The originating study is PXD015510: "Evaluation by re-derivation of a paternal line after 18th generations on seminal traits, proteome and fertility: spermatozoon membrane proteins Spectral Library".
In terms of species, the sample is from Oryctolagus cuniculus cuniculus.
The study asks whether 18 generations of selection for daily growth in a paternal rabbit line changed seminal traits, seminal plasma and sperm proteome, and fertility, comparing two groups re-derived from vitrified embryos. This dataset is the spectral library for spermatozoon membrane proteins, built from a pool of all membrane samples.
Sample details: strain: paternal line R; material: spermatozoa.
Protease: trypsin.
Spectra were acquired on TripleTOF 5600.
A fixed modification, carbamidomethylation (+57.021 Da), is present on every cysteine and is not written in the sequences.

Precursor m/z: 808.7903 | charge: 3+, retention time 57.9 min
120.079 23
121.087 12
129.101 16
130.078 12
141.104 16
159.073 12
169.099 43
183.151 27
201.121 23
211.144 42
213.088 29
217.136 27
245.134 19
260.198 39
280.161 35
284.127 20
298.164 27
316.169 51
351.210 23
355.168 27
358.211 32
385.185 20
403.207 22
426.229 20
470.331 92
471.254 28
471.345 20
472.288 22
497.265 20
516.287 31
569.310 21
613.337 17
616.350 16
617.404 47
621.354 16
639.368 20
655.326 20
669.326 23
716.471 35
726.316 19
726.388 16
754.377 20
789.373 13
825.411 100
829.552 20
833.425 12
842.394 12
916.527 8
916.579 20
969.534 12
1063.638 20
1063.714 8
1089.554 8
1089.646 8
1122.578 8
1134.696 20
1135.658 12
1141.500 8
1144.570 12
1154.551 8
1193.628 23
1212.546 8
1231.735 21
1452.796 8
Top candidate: VGKGEPDAAPLSAPAFSLVFPLLK (confident)
Modifications: none
Molecular formula: C115H182N26O31
Mass error: +1.1 ppm
Bond coverage: 13 of 23
Order taken from the database: V1-E5, P6-A8, P10-S12, P21-L22, L23-K24
Ions assigned:
120.079 23 F immonium
121.087 12 ?
129.101 16 a2
130.078 12 ?
141.104 16 ?
159.073 12 ?
169.099 43 ?
183.151 27 ?
201.121 23 ?
211.144 42 ?
213.088 29 ?
217.136 27 ?
245.134 19 ?
260.198 39 y2
280.161 35 ?
284.127 20 ?
298.164 27 ?
316.169 51 ?
351.210 23 ?
355.168 27 ?
358.211 32 int(FPL)
385.185 20 ?
403.207 22 ?
426.229 20 ?
470.331 92 y4
471.254 28 b5
471.345 20 ?
472.288 22 ?
497.265 20 ?
516.287 31 ?
569.310 21 ?
613.337 17 ?
616.350 16 ?
617.404 47 y5
621.354 16 ?
639.368 20 ?
655.326 20 ?
669.326 23 ?
716.471 35 y6
726.316 19 ?
726.388 16 ?
754.377 20 b8
789.373 13 ?
825.411 100 b9
829.552 20 y7
833.425 12 ?
842.394 12 ?
916.527 8 ?
916.579 20 y8
969.534 12 ?
1063.638 20 y9
1063.714 8 ?
1089.554 8 ?
1089.646 8 ?
1122.578 8 b12
1134.696 20 y10
1135.658 12 ?
1141.500 8 ?
1144.570 12 ?
1154.551 8 ?
1193.628 23 b13
1212.546 8 ?
1231.735 21 y11
1452.796 8 ?